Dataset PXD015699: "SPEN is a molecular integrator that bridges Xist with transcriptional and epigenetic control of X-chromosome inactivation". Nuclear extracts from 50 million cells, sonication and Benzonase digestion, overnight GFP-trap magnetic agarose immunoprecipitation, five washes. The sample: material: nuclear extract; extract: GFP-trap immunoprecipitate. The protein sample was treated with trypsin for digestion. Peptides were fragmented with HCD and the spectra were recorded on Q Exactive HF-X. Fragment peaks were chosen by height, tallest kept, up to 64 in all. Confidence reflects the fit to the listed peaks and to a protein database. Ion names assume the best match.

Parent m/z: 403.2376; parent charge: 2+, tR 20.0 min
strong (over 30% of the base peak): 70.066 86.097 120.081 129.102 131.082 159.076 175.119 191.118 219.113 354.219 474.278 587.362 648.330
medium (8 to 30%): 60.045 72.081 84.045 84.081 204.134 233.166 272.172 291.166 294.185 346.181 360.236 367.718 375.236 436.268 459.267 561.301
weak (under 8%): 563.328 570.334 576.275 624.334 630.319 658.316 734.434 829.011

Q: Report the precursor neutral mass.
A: Mass (neutral) 804.461 Da, computed as (m/z − 1.00728) × 2.

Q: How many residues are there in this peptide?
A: Its length is 7 residues.

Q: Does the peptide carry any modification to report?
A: The answer is no.

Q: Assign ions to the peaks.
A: {"y3 +GRK": 360.236, "y4 +N": 474.278, "y5 +I": 587.362, "y5(2+)": 294.185, "y6 +F": 734.434, "y6(2+)": 367.718, "b2 +AF": 219.113, "y1-H2O": 129.102, "y5-NH3": 570.334, "a2": 191.118, "Imm-K-NH3": 84.081, "Imm-L/I": 86.097, "Imm-F": 120.081}

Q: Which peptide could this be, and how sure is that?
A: AFINGRK
How sure: good, 95%
Next best: nothing close

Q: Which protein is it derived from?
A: Terminal uridylyltransferase 4 (Tut4, B2RX14), residues 1271 to 1277.

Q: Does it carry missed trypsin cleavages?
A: Yes; the enzyme missed 1, after R6.

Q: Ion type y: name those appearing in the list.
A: y3, y4, y5 and y6.

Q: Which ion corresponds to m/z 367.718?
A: Assignment for m/z 367.718: y6(2+), i.e. the last 6 residues (FINGRK), charge 2+.